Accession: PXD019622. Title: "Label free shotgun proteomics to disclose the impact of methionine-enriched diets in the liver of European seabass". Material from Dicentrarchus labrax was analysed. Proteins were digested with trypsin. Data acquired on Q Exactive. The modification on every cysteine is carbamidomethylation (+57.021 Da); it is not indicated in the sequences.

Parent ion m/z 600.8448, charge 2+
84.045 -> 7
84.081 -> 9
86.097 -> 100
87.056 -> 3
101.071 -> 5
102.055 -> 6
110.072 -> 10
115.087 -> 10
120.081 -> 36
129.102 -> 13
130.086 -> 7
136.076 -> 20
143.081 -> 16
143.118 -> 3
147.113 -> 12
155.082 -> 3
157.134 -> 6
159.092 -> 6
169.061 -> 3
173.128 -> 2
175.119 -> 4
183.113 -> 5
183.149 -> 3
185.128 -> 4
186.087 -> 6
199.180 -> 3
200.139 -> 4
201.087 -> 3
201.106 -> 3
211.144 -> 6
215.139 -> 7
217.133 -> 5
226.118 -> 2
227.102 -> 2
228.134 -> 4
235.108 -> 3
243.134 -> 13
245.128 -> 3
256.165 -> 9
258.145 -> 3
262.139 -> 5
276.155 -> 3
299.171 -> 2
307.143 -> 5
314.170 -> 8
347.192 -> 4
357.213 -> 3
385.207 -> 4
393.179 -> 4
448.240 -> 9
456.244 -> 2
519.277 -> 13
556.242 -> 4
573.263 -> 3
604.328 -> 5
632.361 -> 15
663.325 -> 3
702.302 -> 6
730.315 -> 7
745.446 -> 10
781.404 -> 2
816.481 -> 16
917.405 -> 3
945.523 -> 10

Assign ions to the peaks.
ion	m/z
y1 +K	147.11
y2 +E	276.16
y3 +A	347.19
y4 +T	448.24
y5 +A	519.28
y6 +L	632.36
y7 +I	745.45
y8 +A	816.48
y9 +E	945.52
b2 +AA	143.08
b3 +L	256.17
b4 +E	385.21
b5 +A	456.24
y1-H2O	129.10
y1-NH3	130.09
y2-H2O	258.15
a2	115.09
a4	357.21
internal-AL-CO	157.13
internal-AL	185.13
internal-EA	201.09
internal-LE-CO	215.14
internal-LE	243.13
internal-ALE	314.17
imm E-H2O	84.05
imm K-NH3	84.08
imm L/I	86.10
imm E	102.06

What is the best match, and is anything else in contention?
AALEAILATAEK
Conf.: firm

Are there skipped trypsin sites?
No missed cleavages.

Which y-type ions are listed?
y1, y2, y3, y4, y5, y6, y7, y8 and y9.

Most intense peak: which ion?
m/z 86.097 represents imm L/I, namely the immonium ion of leucine or isoleucine.

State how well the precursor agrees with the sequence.
The m/z should be 600.8454 in theory, so the error is -0.9 ppm.